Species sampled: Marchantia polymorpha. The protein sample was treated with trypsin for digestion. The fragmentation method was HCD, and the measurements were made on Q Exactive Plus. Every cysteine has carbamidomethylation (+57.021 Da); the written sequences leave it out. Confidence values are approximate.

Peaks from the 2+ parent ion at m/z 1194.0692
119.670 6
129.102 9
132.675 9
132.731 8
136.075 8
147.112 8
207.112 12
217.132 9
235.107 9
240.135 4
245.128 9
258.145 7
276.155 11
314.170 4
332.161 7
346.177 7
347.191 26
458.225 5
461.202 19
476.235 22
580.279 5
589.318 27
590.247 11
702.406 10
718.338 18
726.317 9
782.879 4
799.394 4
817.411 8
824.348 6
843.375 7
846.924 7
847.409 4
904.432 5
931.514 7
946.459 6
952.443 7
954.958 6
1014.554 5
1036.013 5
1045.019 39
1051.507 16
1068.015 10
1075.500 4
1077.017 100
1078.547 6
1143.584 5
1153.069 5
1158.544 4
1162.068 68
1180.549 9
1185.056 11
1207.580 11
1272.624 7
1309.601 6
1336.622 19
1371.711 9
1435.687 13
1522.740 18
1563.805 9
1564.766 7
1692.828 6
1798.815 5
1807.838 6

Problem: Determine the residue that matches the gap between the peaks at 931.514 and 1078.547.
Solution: The gap equals 147.033 and corresponds to methionine (M) with oxidation, which has a residue mass of 147.035.

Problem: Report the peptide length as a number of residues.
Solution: Peptide length = 20 residues.

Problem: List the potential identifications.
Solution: AYPFTDEKVEEM(+15.99)TQILEAEK
P(correct): 0.99
Competing matches: n/a

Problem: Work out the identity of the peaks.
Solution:
mz,ion
147.112,y1
276.155,y2
347.191,y3
476.235,y4
589.318,y5
702.406,y6
931.514,y8
1078.547,y9
1207.580,y10
1336.622,y11
1435.687,y12
1563.805,y13
1692.828,y14
846.924,y14^2
1807.838,y15
904.432,y15^2
954.958,y16^2
1077.017,y18^2
1158.544,y19^2
235.107,b2
332.161,b3
580.279,b5
824.348,b7
952.443,b8
1051.507,b9
1180.549,b10
1309.601,b11
843.375,b14^2
1798.815,b15
129.102,y1-18
258.145,y2-18
458.225,y4-18
1143.584,y10-64
1272.624,y11-64
946.459,y16-17^2
1045.019,y18-64^2
1068.015,y18-18^2
207.112,a2
1162.068,precursor-64^2
1185.056,precursor-18^2
217.132,internal-PF-28
245.128,internal-PF
314.170,internal-LEA
346.177,internal-PFT
461.202,internal-PFTD
590.247,internal-PFTDE
718.338,internal-PFTDEK
136.075,imm Y

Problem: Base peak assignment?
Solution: That's y18^2 at m/z 1077.017, in other words the last 18 residues (PFTDEKVEEMTQILEAEK), charge 2+.

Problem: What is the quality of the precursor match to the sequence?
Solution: By calculation the m/z is 1194.0698, which means an error of -0.5 ppm.

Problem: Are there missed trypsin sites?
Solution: Count: 1. Location: after K8.